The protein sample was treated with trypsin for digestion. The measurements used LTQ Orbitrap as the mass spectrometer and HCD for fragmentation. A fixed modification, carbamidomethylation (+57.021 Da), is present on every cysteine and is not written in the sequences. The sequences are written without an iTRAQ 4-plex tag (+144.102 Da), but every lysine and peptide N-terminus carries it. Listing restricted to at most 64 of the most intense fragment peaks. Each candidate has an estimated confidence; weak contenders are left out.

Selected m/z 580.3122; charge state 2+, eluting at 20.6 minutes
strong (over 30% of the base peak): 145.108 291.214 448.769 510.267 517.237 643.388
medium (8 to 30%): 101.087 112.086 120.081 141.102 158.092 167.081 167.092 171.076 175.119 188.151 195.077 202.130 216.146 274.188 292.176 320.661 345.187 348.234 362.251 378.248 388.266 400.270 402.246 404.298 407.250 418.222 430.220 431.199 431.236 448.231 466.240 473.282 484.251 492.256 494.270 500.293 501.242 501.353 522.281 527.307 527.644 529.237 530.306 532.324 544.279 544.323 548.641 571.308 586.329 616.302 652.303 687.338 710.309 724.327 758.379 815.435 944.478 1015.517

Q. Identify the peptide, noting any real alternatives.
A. AEGDVAALNR
Probability correct: 99%

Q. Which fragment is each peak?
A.
517.24: b(4)
643.39: y(6)
145.11: tag ion
175.12: y(1)
544.32: y(5)
473.28: y(4)
687.34: b(6)
758.38: b(7)
616.30: b(5)
216.15: b(1)
815.44: y(8)
345.19: b(2)
402.25: y(3)
944.48: y(9)
158.09: y(1)-NH3
571.31: precursor-H2O²⁺
188.15: a(1)
112.09: imm(R-NH3)

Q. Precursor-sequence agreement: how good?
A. The expected m/z is 580.3130, making the error -1.4 ppm.

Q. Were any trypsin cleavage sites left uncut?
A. Zero.

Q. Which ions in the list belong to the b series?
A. b1, b2, b4, b5, b6 and b7.

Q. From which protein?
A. Tropomyosin alpha-4 chain (TPM4, P67936), residues 45 to 54.